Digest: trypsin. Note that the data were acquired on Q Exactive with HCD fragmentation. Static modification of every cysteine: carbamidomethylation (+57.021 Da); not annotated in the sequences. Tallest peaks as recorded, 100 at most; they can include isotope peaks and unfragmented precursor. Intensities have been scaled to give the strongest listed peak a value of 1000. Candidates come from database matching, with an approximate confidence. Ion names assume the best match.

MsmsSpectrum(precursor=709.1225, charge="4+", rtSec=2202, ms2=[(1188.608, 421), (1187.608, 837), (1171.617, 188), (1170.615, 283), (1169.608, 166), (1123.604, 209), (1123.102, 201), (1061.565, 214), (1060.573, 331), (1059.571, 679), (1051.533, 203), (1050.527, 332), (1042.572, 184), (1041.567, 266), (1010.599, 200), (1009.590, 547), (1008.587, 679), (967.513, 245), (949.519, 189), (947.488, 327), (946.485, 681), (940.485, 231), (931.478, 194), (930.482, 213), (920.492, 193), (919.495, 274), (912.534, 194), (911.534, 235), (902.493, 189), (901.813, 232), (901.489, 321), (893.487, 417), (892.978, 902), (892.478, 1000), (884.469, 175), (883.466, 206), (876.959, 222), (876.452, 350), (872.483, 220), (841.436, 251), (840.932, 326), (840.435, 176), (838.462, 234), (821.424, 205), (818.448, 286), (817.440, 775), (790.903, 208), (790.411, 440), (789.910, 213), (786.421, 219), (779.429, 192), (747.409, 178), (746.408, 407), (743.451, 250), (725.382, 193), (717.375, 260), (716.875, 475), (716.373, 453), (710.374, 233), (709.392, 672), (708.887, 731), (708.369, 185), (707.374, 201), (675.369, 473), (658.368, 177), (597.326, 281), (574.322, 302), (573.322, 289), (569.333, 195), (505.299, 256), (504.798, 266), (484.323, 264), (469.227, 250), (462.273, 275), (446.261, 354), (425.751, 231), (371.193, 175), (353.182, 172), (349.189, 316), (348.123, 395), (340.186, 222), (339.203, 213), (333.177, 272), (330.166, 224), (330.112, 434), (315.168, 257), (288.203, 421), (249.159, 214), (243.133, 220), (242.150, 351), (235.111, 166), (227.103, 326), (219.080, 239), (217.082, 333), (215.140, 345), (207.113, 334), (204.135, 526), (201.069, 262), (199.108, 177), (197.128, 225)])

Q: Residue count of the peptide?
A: It has 25 residues.

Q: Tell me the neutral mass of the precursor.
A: 2832.461 Da, where the mass equals 4 times (m/z − 1.00728).

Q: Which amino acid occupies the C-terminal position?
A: Lysine (K).

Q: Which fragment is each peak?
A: 199.108 = int PE-CO, 201.069 = b2-H2O, 204.135 = y2, 215.140 = int EL-CO, 217.082 = int SE, 219.080 = b2, 227.103 = int PE, 242.150 = int LQ, 243.133 = int EL, 315.168 = y3-H2O, 330.112 = b3-H2O, 330.166 = int SEL, 333.177 = y3, 340.186 = int IPE, 348.123 = b3, 349.189 = int YGK, 353.182 = int ELQ-H2O, 371.193 = int ELQ, 446.261 = y4, 462.273 = int YGKI, 469.227 = b8 2+, 574.322 = y5, 597.326 = int PELEK, 658.368 = y12 2+, 675.369 = y6, 725.382 = int PELEKQ, 746.408 = y7, 747.409 = y7 13C, 779.429 = y14 2+, 817.440 = y8, 818.448 = y8 13C, 872.483 = y23 3+, 883.466 = y16-H2O 2+, 892.478 = y16 2+, 892.978 = y16 2+ 13C, 893.487 = y16 2+ 13C2, 901.489 = y24 3+, 946.485 = y9, 947.488 = y9 13C, 1041.567 = y19 2+, 1050.527 = b9, 1051.533 = b9 13C, 1059.571 = y10, 1060.573 = y10 13C, 1123.102 = y20 2+, 1123.604 = y20 2+ 13C, 1169.608 = y11-H2O, 1170.615 = y11-NH3, 1171.617 = y11-NH3 13C

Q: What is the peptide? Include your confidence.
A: MSELQYGKIPELEKQLEAATQLEGK
ID confidence: secure

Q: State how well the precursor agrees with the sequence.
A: theoretical_mz=709.1218; error=+1.1 ppm.

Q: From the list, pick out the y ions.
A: y2, y3, y4, y5, y6, y7, y8, y9, y10, y12, y14, y16, y19, y20, y23 and y24.

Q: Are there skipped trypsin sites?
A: 2: after K8 and K14.